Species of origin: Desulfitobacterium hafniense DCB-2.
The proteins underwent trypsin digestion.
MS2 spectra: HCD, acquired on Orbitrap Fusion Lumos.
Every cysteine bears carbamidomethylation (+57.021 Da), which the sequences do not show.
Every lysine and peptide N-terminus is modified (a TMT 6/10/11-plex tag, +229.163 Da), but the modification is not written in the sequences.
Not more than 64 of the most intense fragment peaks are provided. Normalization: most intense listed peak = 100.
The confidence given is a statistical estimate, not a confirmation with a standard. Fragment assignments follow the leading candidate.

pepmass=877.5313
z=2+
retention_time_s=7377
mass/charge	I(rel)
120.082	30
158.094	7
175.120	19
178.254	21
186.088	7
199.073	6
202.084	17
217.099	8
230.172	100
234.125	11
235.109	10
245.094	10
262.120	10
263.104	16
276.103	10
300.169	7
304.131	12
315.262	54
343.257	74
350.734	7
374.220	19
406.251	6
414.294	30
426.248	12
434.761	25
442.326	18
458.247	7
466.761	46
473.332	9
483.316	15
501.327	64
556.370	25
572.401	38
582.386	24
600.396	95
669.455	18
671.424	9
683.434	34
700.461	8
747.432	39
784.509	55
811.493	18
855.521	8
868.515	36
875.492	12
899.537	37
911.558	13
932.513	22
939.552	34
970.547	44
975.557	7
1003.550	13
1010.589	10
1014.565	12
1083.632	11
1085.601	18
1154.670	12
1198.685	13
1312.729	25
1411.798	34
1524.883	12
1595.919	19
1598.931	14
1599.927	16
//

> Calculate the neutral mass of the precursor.
The value is 1753.048 Da, the product of (m/z − 1.00728) and 2.

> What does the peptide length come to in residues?
15 residues.

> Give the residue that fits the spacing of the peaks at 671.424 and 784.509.
The observed gap, 113.085, agrees with the residue mass of leucine or isoleucine (L/I), 113.084.

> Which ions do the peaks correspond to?
ion	m/z
y1 +R	175.120
y7	671.424
y8 +I	784.509
y9 +D	899.537
y10 +D	1014.565
y11 +A	1085.601
y12 +L	1198.685
y13 +N	1312.729
y14 +V	1411.798
b1 +I	343.257
b2 +V	442.326
b3 +N	556.370
b4 +L	669.455
b6 +AD	855.521
b7 +D	970.547
b8 +I	1083.632
b9 +A	1154.670
y1-NH3	158.094
y3-NH3	300.169
a1	315.262
parent-H2O²⁺	868.515
tag ion	230.172

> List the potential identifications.
IVNLADDIALGLAAR
Conf.: 99%

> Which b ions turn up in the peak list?
b1, b2, b3, b4, b6, b7, b8 and b9.